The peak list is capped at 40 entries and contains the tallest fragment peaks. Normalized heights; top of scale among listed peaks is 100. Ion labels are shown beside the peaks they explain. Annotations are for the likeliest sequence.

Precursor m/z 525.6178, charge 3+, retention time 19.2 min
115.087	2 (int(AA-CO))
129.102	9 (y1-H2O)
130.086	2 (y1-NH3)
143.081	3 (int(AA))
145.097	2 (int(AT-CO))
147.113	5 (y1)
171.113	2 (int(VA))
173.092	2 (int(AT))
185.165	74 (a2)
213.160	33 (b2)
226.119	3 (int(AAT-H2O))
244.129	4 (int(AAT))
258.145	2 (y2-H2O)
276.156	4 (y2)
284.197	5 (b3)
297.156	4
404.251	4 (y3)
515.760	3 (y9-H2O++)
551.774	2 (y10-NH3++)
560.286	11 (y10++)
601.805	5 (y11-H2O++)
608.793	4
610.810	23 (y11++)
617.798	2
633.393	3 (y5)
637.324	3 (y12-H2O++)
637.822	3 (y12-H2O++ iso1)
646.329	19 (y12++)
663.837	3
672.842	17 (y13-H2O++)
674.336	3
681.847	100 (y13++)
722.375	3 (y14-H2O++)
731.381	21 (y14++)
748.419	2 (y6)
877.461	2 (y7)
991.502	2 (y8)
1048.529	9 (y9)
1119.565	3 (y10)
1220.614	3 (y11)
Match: IVAATAGNEDTKKEK
Est. probability: 0.99
PTMs: none
Chemical formula: C66H115N19O25
Monoisotopic mass: 1573.8312 Da
Share of listed intensity explained: 96%
Protein: Probable DNA mismatch repair protein Msh6 (Msh6, Q9VUM0)
Location: 1160-1174
Taxon: Drosophila melanogaster

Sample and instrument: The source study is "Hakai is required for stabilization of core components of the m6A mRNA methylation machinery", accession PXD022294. Taxon: Drosophila melanogaster. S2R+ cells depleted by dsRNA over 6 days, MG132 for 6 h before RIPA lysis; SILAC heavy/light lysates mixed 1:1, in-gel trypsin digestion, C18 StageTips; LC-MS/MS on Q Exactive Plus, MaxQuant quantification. Proteolysis was carried out with trypsin. Acquired on Q Exactive Plus with HCD.